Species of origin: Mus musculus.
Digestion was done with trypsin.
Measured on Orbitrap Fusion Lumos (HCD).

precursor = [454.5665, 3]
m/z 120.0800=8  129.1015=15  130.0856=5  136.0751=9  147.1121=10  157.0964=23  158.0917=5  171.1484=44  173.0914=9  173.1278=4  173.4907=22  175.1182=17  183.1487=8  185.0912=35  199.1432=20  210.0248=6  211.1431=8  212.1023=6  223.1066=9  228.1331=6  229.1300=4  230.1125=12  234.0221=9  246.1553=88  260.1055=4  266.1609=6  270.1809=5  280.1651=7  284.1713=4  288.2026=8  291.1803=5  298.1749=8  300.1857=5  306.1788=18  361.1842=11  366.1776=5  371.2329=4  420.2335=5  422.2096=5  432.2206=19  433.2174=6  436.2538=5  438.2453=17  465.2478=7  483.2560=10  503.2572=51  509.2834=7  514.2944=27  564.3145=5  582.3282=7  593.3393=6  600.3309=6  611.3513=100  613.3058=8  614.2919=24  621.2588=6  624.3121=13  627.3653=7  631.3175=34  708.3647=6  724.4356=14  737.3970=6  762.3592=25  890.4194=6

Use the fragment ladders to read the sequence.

The 3+ precursor ion, m/z 454.5665, has neutral mass 1360.678 Da.

The y ions, taken from the C-terminus, build up from water plus a proton (19.018):
y1 175.1182: +156.1004 = R
y2 246.1553: +71.0371 = A
y3 361.1842: +115.0289 = D
y4 432.2206: +71.0364 = A
y5 503.2572: +71.0366 = A
y6 631.3175: +128.0603 = Q
y7 762.3592: +131.0417 = M
y8 890.4194: +128.0602 = Q
End of the y ladder to MH+: 471.27 = residues not identified by this step

The b ions, taken from the N-terminus, build up from a proton (1.007):
b2 199.1432: +198.1359 = a gap consistent with V + V
b3 270.1809: +71.0377 = A
b4 371.2329: +101.0520 = T
b6 600.3309: +229.0980 = perhaps Q + T (order unknown)

The complement of y 890.4194 lies 101.04 from b 371.2329: T

Reading, N- to C-terminus: [198.1359]ATTQMQAADAR (unresolved stretches are given as masses).

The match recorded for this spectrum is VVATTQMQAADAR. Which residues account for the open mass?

VV weighs 198.137, for the gap of 198.1359.
The whole peptide comes to 1360.677 Da, against 1360.678 measured.

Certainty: 99%
Assigned peaks:
* 158.0917 = y(1)-NH3
* 171.1484 = a(2)
* 173.0914 = internal AT
* 175.1182 = y(1)
* 199.1432 = b(2)
* 212.1023 = internal TQ-H2O
* 229.1300 = y(2)-NH3
* 230.1125 = internal TQ
* 246.1553 = y(2)
* 260.1055 = internal QM
* 270.1809 = b(3)
* 361.1842 = y(3)
* 371.2329 = b(4)
* 432.2206 = y(4)
* 503.2572 = y(5)
* 582.3282 = b(6)-H2O
* 600.3309 = b(6)
* 613.3058 = y(6)-H2O
* 614.2919 = y(6)-NH3
* 631.3175 = y(6)
* 762.3592 = y(7)
* 890.4194 = y(8)